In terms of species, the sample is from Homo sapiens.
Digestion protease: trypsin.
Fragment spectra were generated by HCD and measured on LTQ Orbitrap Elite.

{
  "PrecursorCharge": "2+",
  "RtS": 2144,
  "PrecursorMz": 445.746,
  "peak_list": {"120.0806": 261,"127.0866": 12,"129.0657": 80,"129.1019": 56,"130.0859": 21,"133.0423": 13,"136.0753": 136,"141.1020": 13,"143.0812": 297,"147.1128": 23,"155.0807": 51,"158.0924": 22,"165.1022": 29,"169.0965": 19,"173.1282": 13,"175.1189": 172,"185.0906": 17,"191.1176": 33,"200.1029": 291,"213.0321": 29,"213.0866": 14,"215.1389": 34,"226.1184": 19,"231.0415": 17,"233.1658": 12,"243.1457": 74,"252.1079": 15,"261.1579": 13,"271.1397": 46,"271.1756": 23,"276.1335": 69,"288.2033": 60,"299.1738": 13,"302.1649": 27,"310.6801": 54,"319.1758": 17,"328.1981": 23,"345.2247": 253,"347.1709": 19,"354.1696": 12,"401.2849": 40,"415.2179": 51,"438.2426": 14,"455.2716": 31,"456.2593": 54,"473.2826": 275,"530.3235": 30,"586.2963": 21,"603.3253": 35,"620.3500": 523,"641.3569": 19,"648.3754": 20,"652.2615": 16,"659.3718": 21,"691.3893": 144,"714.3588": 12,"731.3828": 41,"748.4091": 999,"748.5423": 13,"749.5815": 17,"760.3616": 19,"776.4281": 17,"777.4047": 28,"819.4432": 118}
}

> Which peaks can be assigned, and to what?
| m/z | ion |
|---|---|
| 748.4091 | y7 |
| 620.3500 | y5 |
| 143.0812 | b2 |
| 200.1029 | b3 |
| 473.2826 | y4 |
| 120.0806 | imm(F) |
| 345.2247 | y3 |
| 175.1189 | y1 |
| 691.3893 | y6 |
| 819.4432 | y8 |
| 129.0657 | internal AG |
| 243.1457 | a4 |
| 276.1335 | internal FQ |
| 288.2033 | y2 |
| 456.2593 | y4-NH3 |
| 310.6801 | y5(2+) |
| 271.1397 | b4 |
| 731.3828 | y7-NH3 |
| 603.3253 | y5-NH3 |
| 455.2716 | y4-H2O |
| 302.1649 | y5-NH3(2+) |
| 271.1756 | y2-NH3 |
| 328.1981 | y3-NH3 |
| 158.0924 | y1-NH3 |
| 347.1709 | internal AFQ |
| 299.1738 | internal QGL |

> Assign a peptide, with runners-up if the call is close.
AAGAFQGLR
Posterior probability: 99%
Other contenders: -

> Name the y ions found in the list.
y1, y2, y3, y4, y5, y6, y7 and y8.

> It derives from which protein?
Leucine-rich alpha-2-glycoprotein (LRG1, P02750), residues 252 to 260.